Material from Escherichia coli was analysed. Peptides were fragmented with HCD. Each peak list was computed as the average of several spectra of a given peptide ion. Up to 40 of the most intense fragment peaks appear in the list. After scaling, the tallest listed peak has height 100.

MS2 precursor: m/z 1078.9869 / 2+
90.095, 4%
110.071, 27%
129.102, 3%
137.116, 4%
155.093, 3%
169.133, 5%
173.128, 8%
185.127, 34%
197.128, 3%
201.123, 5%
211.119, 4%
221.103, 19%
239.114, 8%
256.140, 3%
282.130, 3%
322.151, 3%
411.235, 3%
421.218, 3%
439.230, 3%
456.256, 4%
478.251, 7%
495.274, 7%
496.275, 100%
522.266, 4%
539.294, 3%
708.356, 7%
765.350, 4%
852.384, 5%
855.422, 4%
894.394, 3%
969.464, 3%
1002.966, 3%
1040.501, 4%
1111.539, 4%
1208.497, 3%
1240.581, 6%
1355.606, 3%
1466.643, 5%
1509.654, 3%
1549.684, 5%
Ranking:
  TVTHM(cam)QDEAANFPDPVDR(cam): 50%
  another sequence or form: 50%
Assigned peaks: 201.12 -> b2+ | 439.23 -> b4+ | 421.22 -> b4-H2O+ | 852.38 -> b7-H2O+ | 173.13 -> a2+ | 411.24 -> a4+ | 110.07 -> Imm-H